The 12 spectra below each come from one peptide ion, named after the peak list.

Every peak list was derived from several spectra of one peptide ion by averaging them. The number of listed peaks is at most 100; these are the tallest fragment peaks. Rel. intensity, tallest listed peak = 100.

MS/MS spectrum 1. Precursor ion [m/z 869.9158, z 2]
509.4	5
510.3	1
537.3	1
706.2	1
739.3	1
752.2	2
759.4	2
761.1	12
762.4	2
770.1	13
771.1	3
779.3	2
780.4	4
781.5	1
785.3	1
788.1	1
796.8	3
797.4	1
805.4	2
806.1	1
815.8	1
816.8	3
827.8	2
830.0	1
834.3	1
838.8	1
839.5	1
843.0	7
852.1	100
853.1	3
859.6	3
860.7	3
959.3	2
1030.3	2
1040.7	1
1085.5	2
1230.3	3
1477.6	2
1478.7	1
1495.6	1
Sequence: EAPGSATTEDVGDHKPK
Confidence: high
Close rivals: none in contention
Share of listed intensity explained: 21%
Annotation: 509.4: y4 | 510.3: y4 iso1 | 761.1: y15-H2O^2+ | 770.1: y15^2+ | 780.4: y7 | 781.5: y7 iso1 | 1230.3: b13 | 1477.6: b15-H2O

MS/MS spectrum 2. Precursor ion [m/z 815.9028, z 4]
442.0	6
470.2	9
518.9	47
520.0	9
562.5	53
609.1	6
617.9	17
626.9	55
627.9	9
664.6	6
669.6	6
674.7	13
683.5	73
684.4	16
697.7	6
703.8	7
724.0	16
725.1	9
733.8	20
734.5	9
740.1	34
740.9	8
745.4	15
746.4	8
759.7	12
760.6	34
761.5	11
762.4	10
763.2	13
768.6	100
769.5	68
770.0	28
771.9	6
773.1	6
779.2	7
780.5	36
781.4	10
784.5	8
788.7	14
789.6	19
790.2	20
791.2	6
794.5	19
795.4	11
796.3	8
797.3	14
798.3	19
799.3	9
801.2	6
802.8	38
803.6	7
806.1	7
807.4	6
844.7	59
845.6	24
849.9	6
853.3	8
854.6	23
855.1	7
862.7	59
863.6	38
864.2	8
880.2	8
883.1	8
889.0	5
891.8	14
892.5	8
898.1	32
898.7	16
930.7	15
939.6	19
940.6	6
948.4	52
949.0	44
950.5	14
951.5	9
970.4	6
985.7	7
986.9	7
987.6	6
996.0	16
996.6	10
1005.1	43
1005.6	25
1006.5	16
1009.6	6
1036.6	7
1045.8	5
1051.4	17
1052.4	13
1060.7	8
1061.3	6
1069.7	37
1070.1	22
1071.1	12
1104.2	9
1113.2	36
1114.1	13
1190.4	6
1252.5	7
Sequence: FSSDKLEC[Carbamidomethyl]GEVLTASTGIIESPGHPNVYPR
Confidence: very high
Close rivals: none in contention
Share of listed intensity explained: 39%
Annotation: 518.9: y9^2+ | 562.5: y10^2+ | 626.9: b11^2+ or y11^2+ | 683.5: b12^2+ or y12^2+ | 733.8: b13^2+ | 740.1: y13^2+ | 745.4: y6 | 746.4: y6 iso1 | 768.6: y14^2+ | 807.4: b7 | 862.7: y16^2+ | 891.8: b17^2+ | 898.1: y17^2+ | 948.4: y18^2+ or b18^2+ | 996.0: b19-H2O^2+ or y19-H2O^2+ | 1005.1: y19^2+ or b19^2+ | 1036.6: y9 | 1069.7: b20^2+ | 1104.2: b21-H2O^2+ | 1113.2: b21^2+

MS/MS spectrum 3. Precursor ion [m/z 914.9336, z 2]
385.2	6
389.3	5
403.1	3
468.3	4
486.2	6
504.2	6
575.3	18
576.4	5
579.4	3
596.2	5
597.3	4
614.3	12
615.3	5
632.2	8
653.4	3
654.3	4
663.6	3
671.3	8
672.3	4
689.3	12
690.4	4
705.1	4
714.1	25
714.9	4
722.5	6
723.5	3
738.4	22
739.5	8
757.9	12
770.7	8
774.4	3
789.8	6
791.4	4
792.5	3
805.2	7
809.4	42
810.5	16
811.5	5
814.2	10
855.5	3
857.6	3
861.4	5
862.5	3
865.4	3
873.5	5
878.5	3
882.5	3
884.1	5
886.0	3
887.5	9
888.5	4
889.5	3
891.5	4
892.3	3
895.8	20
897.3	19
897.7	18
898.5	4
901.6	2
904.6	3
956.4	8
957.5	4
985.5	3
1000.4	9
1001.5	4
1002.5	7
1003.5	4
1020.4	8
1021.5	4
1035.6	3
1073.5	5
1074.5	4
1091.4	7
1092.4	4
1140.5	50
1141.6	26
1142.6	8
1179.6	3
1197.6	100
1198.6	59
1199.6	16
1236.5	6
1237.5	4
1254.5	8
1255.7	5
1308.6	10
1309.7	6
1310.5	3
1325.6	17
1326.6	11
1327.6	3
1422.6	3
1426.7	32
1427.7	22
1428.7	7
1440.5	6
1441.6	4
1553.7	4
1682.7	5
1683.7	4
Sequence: DSSITQGPSFAYGELEK
Confidence: very high
Close rivals: none in contention
Share of listed intensity explained: 69%
Annotation: 385.2: b4-H2O | 389.3: y3 | 403.1: b4 | 486.2: b5-H2O | 504.2: b5 | 575.3: y5 | 576.4: y5 iso1 | 614.3: b6-H2O | 632.2: b6 | 671.3: b7-H2O | 689.3: b7 | 690.4: b7 iso1 | 714.1: y13^2+ | 738.4: y6 | 739.5: y6 iso1 | 791.4: y7-H2O | 809.4: y7 | 810.5: y7 iso1 | 814.2: y15^2+ | 873.5: b9 | 956.4: y8 | 957.5: y8 iso1 | 1002.5: b10-H2O | 1020.4: b10 | 1021.5: b10 iso1 | 1073.5: b11-H2O | 1091.4: b11 | 1092.4: b11 iso1 | 1140.5: y10 | 1141.6: y10 iso1 | 1179.6: y11-H2O | 1197.6: y11 | 1198.6: y11 iso1 | 1236.5: b12-H2O | 1254.5: b12 | 1255.7: b12 iso1 | 1308.6: y12-NH3 | 1309.7: y12-NH3 iso1 | 1325.6: y12 | 1326.6: y12 iso1 | 1422.6: b14-H2O | 1426.7: y13 | 1427.7: y13 iso1 | 1553.7: b15 | 1682.7: b16 | 1683.7: b16 iso1

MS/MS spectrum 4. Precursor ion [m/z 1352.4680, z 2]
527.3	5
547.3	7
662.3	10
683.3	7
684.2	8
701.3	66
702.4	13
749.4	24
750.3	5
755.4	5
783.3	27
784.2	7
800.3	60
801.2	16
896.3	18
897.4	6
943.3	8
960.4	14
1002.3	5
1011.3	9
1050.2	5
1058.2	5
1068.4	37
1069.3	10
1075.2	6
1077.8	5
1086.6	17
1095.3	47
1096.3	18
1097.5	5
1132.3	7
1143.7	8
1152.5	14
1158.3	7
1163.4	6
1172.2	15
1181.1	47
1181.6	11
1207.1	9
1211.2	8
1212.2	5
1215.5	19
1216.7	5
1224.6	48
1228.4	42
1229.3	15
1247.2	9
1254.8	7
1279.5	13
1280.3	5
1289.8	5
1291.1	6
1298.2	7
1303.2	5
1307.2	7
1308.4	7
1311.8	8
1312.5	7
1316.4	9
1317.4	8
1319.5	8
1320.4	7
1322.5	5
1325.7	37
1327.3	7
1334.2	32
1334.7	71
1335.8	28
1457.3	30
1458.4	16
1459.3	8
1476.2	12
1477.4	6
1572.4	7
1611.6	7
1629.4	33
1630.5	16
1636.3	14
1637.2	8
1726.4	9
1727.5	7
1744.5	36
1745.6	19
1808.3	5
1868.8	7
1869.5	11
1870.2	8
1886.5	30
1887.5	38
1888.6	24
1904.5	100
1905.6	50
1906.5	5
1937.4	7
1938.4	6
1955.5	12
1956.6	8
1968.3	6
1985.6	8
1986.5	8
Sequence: C[Pyro-carbamidomethyl]ISGNWVC[Carbamidomethyl]DGDNDC[Carbamidomethyl]GDM[Oxidation]SDEDQR
Confidence: very high
Close rivals: none in contention
Share of listed intensity explained: 62%
Annotation: 547.3: y4 | 662.3: y5 | 683.3: b6-H2O | 684.2: b6-NH3 | 701.3: b6 | 702.4: b6 iso1 | 749.4: y6 | 750.3: y6 iso1 | 783.3: b7-NH3 | 784.2: b7-NH3 iso1 | 800.3: b7 | 801.2: b7 iso1 | 896.3: y7 | 897.4: y7 iso1 | 943.3: b8-NH3 | 960.4: b8 | 1002.3: y17^2+ | 1011.3: y8 | 1050.2: y9-H2O | 1058.2: b9-NH3 | 1068.4: y9 | 1069.3: y9 iso1 | 1075.2: b9 | 1095.3: y18^2+ | 1132.3: b10 | 1152.5: y19^2+ | 1181.1: y20^2+ | 1215.5: y21-H2O^2+ | 1224.6: y21^2+ | 1228.4: y10 | 1247.2: b11 | 1457.3: y12 | 1572.4: y13 | 1611.6: y14-H2O | 1629.4: y14 | 1630.5: y14 iso1 | 1636.3: b14 | 1637.2: b14 iso1 | 1744.5: y15 | 1745.6: y15 iso1 | 1886.5: y16-H2O | 1904.5: y16 | 1905.6: y16 iso1 | 1955.5: b17 | 1956.6: b17 iso1 | 1985.6: y17-H2O | 1986.5: y17-H2O iso1

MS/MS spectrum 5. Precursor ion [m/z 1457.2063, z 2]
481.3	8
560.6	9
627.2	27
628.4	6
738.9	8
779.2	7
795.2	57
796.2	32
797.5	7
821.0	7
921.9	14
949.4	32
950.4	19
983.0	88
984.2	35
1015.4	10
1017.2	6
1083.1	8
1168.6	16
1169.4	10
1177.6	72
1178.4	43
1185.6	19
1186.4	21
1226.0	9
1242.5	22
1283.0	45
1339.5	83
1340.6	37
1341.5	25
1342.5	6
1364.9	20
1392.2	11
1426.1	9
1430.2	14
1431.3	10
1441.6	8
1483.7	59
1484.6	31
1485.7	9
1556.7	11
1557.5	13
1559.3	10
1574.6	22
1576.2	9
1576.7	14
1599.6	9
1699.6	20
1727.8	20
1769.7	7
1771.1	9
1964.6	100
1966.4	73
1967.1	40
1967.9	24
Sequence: EGYPLPYEPPATDGSPGPPPVPAPGPGSGR
Confidence: high
Close rivals: none in contention
Share of listed intensity explained: 61%
Annotation: 627.2: y7 | 795.2: y9 | 796.2: y9 iso1 | 949.4: b8 | 950.4: b8 iso1 | 983.0: y22^2+ | 1168.6: y25-H2O^2+ or y13-NH3 | 1177.6: y25^2+ | 1185.6: y13 | 1186.4: a11 | 1242.5: y14 | 1283.0: y27^2+ | 1339.5: y15 | 1340.6: y15 iso1 | 1483.7: y17 | 1484.6: y17 iso1 | 1556.7: b15-H2O | 1574.6: b15 | 1699.6: y19 | 1964.6: y22

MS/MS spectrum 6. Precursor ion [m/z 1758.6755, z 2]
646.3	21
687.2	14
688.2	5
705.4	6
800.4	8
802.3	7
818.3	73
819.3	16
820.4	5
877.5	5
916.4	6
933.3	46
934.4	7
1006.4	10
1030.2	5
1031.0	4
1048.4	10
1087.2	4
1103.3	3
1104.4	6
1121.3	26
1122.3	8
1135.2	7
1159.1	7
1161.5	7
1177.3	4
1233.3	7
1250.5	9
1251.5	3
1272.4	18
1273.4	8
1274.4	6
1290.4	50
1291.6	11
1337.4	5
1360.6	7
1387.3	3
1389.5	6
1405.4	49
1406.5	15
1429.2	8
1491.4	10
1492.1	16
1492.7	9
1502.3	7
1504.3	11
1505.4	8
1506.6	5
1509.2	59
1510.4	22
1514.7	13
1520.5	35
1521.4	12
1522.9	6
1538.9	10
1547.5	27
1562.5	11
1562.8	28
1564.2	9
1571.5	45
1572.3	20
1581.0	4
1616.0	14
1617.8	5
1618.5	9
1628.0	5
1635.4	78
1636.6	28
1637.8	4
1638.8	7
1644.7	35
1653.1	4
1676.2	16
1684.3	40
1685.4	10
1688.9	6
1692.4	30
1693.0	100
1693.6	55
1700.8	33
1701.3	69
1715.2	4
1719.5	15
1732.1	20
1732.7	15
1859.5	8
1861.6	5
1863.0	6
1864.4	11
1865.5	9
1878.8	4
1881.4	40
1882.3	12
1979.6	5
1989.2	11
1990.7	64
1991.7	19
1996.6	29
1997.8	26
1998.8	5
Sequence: DLGHPVEEEDESGDQEDDDDELDDGDRDQDI
Confidence: very high
Close rivals: none in contention
Share of listed intensity explained: 51%
Annotation: 646.3: y5 | 818.3: y7 | 819.3: y7 iso1 | 933.3: y8 | 934.4: y8 iso1 | 1006.4: b9 | 1030.2: y9-H2O | 1031.0: y9-H2O iso1 | 1048.4: y9 | 1103.3: b10-H2O | 1121.3: b10 | 1122.3: b10 iso1 | 1161.5: y10 | 1250.5: b11 | 1251.5: b11 iso1 | 1272.4: y11-H2O | 1290.4: y11 | 1291.6: y11 iso1 | 1337.4: b12 | 1405.4: y12 | 1406.5: y12 iso1 | 1491.4: b14-H2O | 1520.5: y13 | 1521.4: y13 iso1 | 1547.5: y27^2+ | 1571.5: b28^2+ | 1616.0: y28^2+ | 1618.5: y14-NH3 | 1635.4: y14 | 1636.6: y14 iso1 | 1644.7: y29^2+ | 1693.0: b30^2+ | 1701.3: y30^2+ | 1861.6: y16-H2O | 1979.6: b18-NH3 | 1996.6: b18

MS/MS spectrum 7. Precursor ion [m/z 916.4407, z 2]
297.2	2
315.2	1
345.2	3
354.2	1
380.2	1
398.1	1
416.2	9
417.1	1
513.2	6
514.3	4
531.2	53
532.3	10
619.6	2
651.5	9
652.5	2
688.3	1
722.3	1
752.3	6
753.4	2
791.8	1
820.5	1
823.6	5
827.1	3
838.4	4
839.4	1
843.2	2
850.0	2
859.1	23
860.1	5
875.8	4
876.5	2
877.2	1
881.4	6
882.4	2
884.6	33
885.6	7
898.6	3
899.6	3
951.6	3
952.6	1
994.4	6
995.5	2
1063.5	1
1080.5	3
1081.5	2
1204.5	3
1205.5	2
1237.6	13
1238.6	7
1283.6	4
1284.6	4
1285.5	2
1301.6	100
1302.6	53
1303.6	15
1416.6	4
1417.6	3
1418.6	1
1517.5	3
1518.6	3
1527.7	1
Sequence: DAKTDPPIIEGNM[Oxidation]ESAK
Confidence: very high
Close rivals: none in contention
Share of listed intensity explained: 72%
Annotation: 416.2: b4 | 513.2: b5-H2O | 531.2: b5 | 532.3: b5 iso1 | 651.5: y12^2+ | 752.3: y7 | 753.4: y7 iso1 | 823.6: y15^2+ | 838.4: b8 | 839.4: b8 iso1 | 850.0: y16-H2O^2+ | 859.1: y16^2+ | 881.4: y8 | 882.4: y8 iso1 | 951.6: b9 | 952.6: b9 iso1 | 994.4: y9 | 995.5: y9 iso1 | 1063.5: b10-NH3 | 1080.5: b10 | 1081.5: b10 iso1 | 1204.5: y11 | 1205.5: y11 iso1 | 1283.6: y12-H2O | 1284.6: y12-NH3 | 1285.5: y12-NH3 iso1 | 1301.6: y12 | 1302.6: y12 iso1 | 1416.6: y13 | 1417.6: y13 iso1 | 1527.7: b14

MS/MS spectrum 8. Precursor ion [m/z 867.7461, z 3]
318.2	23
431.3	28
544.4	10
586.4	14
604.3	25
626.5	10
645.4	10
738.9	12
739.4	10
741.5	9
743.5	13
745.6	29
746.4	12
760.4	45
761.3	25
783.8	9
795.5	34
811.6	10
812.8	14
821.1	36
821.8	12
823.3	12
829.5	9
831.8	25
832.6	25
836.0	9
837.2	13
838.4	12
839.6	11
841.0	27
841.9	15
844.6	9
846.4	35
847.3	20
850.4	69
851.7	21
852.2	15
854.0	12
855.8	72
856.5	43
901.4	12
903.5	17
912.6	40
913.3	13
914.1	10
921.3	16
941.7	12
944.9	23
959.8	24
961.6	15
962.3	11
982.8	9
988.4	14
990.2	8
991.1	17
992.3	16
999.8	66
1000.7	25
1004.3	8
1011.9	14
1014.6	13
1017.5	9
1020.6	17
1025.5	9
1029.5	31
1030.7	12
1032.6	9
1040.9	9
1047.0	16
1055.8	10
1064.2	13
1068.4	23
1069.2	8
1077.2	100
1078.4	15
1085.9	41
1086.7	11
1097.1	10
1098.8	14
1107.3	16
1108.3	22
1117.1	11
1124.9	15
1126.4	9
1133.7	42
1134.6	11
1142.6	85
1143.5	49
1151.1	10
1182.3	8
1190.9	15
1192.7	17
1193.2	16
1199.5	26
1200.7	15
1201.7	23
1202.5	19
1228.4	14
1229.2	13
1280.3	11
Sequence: AQTSSEPSAEEYTLM[Oxidation]SIDTIINGK
Confidence: very high
Close rivals: none in contention
Share of listed intensity explained: 37%
Annotation: 318.2: y3 | 431.3: y4 | 544.4: y5 | 604.3: b6 | 645.4: y6 | 760.4: y7 | 761.3: y7 iso1 | 821.1: b15^2+ | 855.8: b16-H2O^2+ | 912.6: b17-H2O^2+ | 988.4: b10 | 999.8: y18^2+ | 1029.5: b19^2+ | 1064.2: y19^2+ | 1077.2: b20-H2O^2+ | 1085.9: b20^2+ | 1133.7: b21-H2O^2+ | 1142.6: b21^2+ | 1151.1: y21^2+ | 1201.7: y22^2+ | 1228.4: b23^2+

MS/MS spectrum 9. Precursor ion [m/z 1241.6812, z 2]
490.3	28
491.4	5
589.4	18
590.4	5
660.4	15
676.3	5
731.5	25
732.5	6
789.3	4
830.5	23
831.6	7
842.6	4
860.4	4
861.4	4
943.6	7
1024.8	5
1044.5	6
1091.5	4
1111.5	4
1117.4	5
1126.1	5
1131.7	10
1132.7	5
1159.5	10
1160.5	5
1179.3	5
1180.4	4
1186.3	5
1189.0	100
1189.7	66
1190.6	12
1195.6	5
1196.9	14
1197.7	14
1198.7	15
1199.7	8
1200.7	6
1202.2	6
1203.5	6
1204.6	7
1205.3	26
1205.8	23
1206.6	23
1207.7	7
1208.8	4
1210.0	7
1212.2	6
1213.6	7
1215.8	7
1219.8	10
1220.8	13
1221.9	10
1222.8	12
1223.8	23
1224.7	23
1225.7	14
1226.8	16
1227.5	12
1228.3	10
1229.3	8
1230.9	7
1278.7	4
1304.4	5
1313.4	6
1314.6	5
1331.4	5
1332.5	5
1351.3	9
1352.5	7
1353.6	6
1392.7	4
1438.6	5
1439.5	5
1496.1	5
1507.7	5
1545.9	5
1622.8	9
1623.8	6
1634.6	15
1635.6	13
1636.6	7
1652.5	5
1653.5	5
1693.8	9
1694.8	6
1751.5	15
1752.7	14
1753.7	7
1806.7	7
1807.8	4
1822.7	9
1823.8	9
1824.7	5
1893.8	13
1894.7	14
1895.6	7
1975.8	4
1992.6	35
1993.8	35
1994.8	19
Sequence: ASVLAFLVHELNGSTIVINEIDK
Confidence: high
Close rivals: none in contention
Share of listed intensity explained: 21%
Annotation: 589.4: b6 | 590.4: b6 iso1 | 731.5: y6 | 732.5: y6 iso1 | 830.5: y7 | 831.6: y7 iso1 | 943.6: y8 | 1044.5: y9 | 1131.7: y10 | 1132.7: y10 iso1 | 1189.0: y11 | 1206.6: y22^2+

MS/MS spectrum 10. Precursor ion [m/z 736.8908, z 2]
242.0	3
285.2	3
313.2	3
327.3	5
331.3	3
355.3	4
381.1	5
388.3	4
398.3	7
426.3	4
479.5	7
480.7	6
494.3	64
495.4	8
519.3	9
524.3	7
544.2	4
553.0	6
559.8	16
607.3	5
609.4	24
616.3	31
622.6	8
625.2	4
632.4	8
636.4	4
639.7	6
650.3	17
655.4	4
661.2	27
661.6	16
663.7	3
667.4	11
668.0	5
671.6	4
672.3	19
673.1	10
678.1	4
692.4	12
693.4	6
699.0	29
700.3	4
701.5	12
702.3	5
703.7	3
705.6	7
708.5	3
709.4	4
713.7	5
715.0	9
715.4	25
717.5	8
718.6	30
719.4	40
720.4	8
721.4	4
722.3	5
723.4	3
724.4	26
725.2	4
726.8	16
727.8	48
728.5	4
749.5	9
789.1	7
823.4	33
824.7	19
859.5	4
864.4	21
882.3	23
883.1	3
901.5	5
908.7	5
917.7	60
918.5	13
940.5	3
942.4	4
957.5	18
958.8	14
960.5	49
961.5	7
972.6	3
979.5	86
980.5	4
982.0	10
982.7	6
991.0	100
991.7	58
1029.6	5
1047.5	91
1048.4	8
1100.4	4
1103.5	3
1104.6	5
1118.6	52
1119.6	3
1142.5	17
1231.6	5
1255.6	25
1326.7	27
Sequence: AGLLASHVDDYLAK
Confidence: very high
Close rivals: none in contention
Share of listed intensity explained: 48%
Annotation: 313.2: y3-H2O | 327.3: a4 | 331.3: y3 | 355.3: b4 | 398.3: a5 | 426.3: b5 | 494.3: y4 | 524.3: y9^2+ | 559.8: y10^2+ | 609.4: y5 | 616.3: y11^2+ | 632.4: b7-H2O | 650.3: b7 | 692.4: y13-H2O^2+ | 701.5: y13^2+ | 724.4: y6 | 727.8: precursor-H2O^2+ | 749.5: b8 | 823.4: y7 | 864.4: b9 | 942.4: y8-H2O | 960.5: y8 | 979.5: b10 | 980.5: b10 iso1 | 1029.6: y9-H2O | 1047.5: y9 | 1048.4: y9 iso1 | 1118.6: y10 | 1119.6: y10 iso1 | 1142.5: b11 | 1231.6: y11 | 1255.6: b12 | 1326.7: b13

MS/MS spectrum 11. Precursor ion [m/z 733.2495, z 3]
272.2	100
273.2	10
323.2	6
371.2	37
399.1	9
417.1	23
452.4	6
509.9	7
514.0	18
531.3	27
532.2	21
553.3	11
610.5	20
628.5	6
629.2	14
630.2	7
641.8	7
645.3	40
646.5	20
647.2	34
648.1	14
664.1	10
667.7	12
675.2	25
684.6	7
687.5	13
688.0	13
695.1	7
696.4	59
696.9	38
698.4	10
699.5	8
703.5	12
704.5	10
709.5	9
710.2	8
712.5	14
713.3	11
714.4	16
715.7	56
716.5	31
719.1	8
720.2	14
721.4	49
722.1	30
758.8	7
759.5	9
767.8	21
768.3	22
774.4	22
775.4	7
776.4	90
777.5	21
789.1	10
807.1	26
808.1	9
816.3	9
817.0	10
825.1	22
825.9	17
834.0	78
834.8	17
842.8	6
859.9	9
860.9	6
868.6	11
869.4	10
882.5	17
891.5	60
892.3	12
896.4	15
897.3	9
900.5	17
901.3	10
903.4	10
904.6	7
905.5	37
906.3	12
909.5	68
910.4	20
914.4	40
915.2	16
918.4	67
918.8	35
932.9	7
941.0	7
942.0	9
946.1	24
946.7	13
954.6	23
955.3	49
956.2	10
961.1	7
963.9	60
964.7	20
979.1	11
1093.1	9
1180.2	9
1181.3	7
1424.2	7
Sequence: C[Pyro-carbamidomethyl]DGTDDC[Carbamidomethyl]GDNSDEENC[Carbamidomethyl]VPR
Confidence: very high
Close rivals: none in contention
Share of listed intensity explained: 44%
Annotation: 272.2: y2 | 323.2: y5^2+ | 371.2: y3 | 399.1: b4-H2O | 417.1: b4 | 452.4: y7^2+ | 509.9: y8^2+ | 531.3: y4 | 553.3: y9^2+ | 610.5: y10^2+ | 629.2: b6-H2O | 630.2: b6-H2O iso1 | 645.3: y5 | 647.2: b6 | 648.1: b6 iso1 | 667.7: y11^2+ | 696.4: y12^2+ | 774.4: y6 | 775.4: y6 iso1 | 776.4: y13^2+ | 807.1: b7 | 808.1: b7 iso1 | 834.0: y14^2+ | 882.5: y15-H2O^2+ | 891.5: y15^2+ | 903.4: y7 | 904.6: y7 iso1 | 905.5: b16-H2O^2+ | 914.4: b16^2+ | 932.9: y16-H2O^2+ | 942.0: y16^2+ | 963.9: b17^2+

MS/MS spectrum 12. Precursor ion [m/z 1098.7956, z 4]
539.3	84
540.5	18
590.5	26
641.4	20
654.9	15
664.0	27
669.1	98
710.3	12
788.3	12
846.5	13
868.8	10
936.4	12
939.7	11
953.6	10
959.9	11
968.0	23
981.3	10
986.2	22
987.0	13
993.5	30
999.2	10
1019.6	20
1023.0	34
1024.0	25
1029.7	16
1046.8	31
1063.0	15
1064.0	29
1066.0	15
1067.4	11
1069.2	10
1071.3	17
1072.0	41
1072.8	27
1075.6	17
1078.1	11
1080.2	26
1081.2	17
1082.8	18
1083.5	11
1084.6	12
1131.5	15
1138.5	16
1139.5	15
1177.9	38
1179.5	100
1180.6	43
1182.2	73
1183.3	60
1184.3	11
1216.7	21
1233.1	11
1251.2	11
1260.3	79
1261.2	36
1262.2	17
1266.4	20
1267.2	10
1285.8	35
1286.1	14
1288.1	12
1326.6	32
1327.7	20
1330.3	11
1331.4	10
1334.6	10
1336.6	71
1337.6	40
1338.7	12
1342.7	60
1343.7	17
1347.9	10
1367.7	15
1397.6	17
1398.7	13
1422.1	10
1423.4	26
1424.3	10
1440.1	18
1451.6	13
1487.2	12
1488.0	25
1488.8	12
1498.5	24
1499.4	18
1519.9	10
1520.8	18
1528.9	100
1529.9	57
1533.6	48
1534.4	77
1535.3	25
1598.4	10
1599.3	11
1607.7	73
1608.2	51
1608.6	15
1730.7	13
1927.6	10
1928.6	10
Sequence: GAC[Carbamidomethyl]LPVQGFGHLVPSSEDPTVLGIVYDSVAFPEQDGNPPGLR
Confidence: high
Close rivals: none in contention
Share of listed intensity explained: 36%
Annotation: 539.3: y5 | 664.0: y12^2+ | 669.1: b13^2+ | 710.3: y7 | 936.4: y9-NH3 | 1066.0: y20^2+ or b21-H2O^2+ | 1131.5: b22^2+ | 1179.5: y11 | 1180.6: y11 iso1 | 1216.7: b24^2+ | 1266.4: b25^2+ | 1326.6: y12 | 1327.7: y12 iso1 | 1336.6: b13 | 1337.6: b13 iso1 | 1347.9: b26^2+ | 1397.6: y13 | 1398.7: y13 iso1 | 1498.5: b29^2+ | 1520.8: b15 | 1528.9: y29^2+ | 1533.6: b30^2+ | 1598.4: b31-H2O^2+ | 1607.7: b16 | 1927.6: b37^2+

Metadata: Taxonomy: Rattus norvegicus. How were the ions fragmented? By CID. Fragment m/z values are accurate only to about 0.5.